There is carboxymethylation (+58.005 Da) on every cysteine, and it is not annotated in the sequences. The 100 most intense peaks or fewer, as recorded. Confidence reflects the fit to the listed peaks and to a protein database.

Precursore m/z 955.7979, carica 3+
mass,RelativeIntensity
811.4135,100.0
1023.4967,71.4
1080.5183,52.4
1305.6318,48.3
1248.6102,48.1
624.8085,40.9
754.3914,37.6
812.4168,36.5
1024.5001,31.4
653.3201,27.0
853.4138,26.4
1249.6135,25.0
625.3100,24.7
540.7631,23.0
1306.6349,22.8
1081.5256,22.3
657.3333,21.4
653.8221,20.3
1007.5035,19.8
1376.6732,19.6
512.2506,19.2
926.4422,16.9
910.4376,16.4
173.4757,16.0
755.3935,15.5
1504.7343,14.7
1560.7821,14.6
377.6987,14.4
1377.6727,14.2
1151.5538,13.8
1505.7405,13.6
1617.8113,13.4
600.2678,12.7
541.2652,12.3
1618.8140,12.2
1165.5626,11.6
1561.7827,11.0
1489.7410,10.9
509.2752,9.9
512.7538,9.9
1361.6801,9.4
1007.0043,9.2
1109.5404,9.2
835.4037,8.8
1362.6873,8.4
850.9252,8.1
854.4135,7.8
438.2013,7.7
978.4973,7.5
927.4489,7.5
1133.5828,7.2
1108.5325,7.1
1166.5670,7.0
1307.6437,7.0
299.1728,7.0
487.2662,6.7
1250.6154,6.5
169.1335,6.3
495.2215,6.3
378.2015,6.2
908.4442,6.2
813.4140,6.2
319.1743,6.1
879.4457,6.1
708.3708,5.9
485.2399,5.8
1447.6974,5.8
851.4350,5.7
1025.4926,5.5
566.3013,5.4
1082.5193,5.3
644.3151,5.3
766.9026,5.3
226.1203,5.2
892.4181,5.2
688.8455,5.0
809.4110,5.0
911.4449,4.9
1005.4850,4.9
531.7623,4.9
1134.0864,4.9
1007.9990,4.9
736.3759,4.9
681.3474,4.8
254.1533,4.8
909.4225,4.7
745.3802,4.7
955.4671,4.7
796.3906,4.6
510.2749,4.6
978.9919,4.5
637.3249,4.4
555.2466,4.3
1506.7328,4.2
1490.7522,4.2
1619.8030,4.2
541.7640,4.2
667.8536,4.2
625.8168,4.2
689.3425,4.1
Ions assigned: -
Hits: none found
Measured neutral mass: 2864.372 Da

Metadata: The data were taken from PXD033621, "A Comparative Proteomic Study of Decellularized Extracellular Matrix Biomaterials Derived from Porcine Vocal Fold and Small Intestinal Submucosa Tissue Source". Source species: Sus scrofa. The enzyme used for digestion was trypsin. The instrument in this experiment was Orbitrap Fusion.